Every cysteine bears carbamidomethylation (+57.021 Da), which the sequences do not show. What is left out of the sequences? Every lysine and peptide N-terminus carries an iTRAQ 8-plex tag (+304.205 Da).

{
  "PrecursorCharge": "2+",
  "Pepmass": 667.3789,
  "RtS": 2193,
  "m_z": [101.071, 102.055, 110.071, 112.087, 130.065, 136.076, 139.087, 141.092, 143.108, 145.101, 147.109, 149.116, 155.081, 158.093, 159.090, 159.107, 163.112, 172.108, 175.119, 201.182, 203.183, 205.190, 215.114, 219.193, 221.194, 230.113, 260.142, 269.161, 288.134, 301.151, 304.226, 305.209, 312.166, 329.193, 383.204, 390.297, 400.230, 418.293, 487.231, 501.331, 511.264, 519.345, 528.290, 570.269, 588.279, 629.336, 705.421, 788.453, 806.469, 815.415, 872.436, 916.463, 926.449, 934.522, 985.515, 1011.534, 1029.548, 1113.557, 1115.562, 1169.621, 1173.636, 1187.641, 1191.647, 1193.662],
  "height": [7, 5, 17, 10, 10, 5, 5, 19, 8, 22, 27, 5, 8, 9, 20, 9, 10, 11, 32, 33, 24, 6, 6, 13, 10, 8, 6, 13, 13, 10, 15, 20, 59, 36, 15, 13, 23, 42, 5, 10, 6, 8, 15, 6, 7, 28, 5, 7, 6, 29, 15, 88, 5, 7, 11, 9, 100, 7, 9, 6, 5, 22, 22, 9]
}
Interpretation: ITWTQAPGR
Conf.: almost certain
Other contenders: none found
Monoisotopic mass: 1332.7457 Da | Intensity explained: 50% | Bonds covered: 7 of 8 | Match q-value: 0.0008 | Species: Capra hircus
Fragment matches: 101.071 (imm Q), 112.087 (imm R-NH3), 155.081 (int PG), 158.093 (y(1)-NH3), 159.090 (imm W), 175.119 (y(1)), 215.114 (y(2)-NH3), 230.113 (int TQ), 288.134 (int TW), 301.151 (int TQA), 312.166 (y(3)-NH3), 329.193 (y(3)), 383.204 (y(4)-NH3), 390.297 (a(1)), 400.230 (y(4)), 418.293 (b(1)), 487.231 (int WTQA), 501.331 (b(2)-H2O), 511.264 (y(5)-NH3), 519.345 (b(2)), 528.290 (y(5)), 629.336 (y(6)), 705.421 (b(3)), 788.453 (b(4)-H2O), 806.469 (b(4)), 815.415 (y(7)), 916.463 (y(8)), 934.522 (b(5))

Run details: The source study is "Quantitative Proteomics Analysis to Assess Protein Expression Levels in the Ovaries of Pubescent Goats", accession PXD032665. Sampled organism(s): Capra hircus. Conditions of this sample: strain: Anhui white goat; material: ovary; itraq mix: prepubertal and pubertal ovaries. Proteolysis was carried out with trypsin. Data acquired on Q Exactive HF.